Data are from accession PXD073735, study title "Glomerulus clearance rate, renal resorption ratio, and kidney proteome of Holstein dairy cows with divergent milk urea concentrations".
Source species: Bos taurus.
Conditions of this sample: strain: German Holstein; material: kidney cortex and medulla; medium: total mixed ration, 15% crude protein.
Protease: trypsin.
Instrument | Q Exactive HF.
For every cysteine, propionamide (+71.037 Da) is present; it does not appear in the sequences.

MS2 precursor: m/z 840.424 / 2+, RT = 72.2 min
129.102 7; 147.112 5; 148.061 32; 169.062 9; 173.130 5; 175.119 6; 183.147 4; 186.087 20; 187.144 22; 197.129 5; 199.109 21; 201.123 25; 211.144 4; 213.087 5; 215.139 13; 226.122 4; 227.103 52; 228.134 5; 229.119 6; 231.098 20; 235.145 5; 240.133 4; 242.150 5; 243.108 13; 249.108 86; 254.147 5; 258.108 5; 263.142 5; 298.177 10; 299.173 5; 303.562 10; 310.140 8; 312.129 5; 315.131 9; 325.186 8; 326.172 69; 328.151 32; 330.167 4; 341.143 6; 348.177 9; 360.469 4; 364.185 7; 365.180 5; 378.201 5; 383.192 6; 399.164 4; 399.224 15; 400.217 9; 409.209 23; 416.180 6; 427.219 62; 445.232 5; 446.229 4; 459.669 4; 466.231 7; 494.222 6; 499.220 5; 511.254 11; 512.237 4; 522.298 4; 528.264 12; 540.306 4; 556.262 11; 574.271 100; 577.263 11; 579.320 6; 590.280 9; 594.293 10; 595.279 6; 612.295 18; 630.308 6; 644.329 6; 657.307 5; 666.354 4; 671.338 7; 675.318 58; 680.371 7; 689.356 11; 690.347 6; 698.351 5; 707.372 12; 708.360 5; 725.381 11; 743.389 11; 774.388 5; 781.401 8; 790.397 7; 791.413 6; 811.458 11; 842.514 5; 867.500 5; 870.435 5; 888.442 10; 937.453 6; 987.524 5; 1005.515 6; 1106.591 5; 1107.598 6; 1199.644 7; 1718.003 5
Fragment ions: 574.271: y5, 249.108: y2, 326.172: int. PEV, 427.219: int. VTPE, 675.318: y6, 328.151: int. TPE, 148.061: y1, 231.098: y2-H2O, 186.087: b2, 612.295: b6-H2O, 743.389: b7, 556.262: y5-H2O, 511.254: b5-H2O, 725.381: b7-H2O, 298.177: int. VTP, 888.442: b8-H2O, 169.062: b2-NH3, 348.177: y3, 315.131: b3, 310.140: int. TPE-H2O, 364.185: int. YVT, 937.453: y8, 1005.515: b9, 630.308: b6, 416.180: b4, 987.524: b9-H2O, 445.232: int. ETLT, 774.388: y7, 657.307: y6-H2O, 378.201: int. TLY, 512.237: b5-NH3, 330.167: y3-H2O
First choice: GQETLTLYVTPEVTE [very strong, 99%]
Modified residues: none; Formula: C74H118N16O28; Theoretical neutral mass: 1678.8301 Da; Cleavages seen: 11 of 14; Protein's organism: Bos taurus; Neutral mass: 1678.833 Da; Order taken from the database: G1-Q2, L5-T6, P11-E12